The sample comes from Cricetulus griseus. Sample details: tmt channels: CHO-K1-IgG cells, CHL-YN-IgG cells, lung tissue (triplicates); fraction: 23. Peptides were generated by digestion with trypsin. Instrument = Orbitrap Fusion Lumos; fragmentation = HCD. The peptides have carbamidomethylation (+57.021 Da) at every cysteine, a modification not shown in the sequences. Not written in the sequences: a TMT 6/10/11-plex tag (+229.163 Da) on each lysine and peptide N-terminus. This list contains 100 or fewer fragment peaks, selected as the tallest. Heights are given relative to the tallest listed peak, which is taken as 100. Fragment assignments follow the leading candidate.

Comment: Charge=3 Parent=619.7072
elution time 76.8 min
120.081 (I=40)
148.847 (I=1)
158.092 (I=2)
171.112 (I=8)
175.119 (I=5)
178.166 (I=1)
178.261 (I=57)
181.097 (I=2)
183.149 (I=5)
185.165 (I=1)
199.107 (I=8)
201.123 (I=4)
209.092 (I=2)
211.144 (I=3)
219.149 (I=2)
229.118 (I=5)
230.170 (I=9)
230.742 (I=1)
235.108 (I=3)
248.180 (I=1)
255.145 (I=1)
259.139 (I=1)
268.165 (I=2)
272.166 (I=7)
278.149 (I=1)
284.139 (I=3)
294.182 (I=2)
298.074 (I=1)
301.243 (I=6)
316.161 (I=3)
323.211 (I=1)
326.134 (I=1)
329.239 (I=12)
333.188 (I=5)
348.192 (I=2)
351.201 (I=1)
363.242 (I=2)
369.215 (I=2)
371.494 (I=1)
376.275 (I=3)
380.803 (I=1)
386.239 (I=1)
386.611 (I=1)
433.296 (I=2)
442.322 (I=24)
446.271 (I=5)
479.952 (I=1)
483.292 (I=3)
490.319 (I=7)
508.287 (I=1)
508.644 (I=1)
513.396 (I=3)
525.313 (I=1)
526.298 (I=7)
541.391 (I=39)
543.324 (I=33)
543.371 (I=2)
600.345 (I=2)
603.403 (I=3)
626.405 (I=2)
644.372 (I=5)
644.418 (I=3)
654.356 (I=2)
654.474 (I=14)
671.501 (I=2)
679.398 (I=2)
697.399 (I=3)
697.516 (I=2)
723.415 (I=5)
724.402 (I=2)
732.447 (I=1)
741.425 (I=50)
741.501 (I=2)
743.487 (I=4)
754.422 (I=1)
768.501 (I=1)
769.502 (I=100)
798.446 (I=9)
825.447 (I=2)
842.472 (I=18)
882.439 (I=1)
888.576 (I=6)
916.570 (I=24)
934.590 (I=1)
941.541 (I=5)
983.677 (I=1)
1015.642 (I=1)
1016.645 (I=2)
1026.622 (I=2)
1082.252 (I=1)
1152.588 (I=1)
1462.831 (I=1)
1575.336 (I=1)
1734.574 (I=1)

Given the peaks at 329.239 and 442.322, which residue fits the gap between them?
Spacing 113.083 -> leucine or isoleucine (L/I), residue mass 113.084.

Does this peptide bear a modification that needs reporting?
No, none to report.

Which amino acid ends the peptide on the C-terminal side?
That is arginine (R).

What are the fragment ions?
120.081 = imm. F | 158.092 = y1-NH3 | 171.112 = internal LG | 175.119 = y1 | 181.097 = internal TP-H2O | 183.149 = internal PL-CO | 199.107 = internal TP | 201.123 = internal VT | 211.144 = internal PL | 229.118 = internal LD | 230.170 = cleaved tag | 259.139 = y2-NH3 | 268.165 = internal PLG | 272.166 = y5++ | 301.243 = a1 | 316.161 = y3-NH3 | 329.239 = b1 | 333.188 = y3 | 348.192 = internal FVT | 369.215 = internal TPLG | 442.322 = b2 | 446.271 = y4 | 513.396 = a3 | 525.313 = y5-H2O | 526.298 = y5-NH3 | 541.391 = b3 | 543.324 = y5 | 644.372 = y6 | 654.474 = b4 | 723.415 = y7-H2O | 724.402 = y7-NH3 | 741.425 = y7 | 769.502 = b5 | 825.447 = y8-NH3 | 842.472 = y8 | 888.576 = a6 | 916.570 = b6 | 941.541 = y9 | 1015.642 = b7

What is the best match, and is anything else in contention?
VLVLDFVTPTPLGTR
Assignment confidence: confident

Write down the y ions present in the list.
y1, y3, y4, y5, y6, y7, y8 and y9.

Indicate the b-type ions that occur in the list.
b1, b2, b3, b4, b5, b6 and b7.

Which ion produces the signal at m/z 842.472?
Peak m/z 842.472 -> y8: the last 8 residues (TPTPLGTR), charge 1+.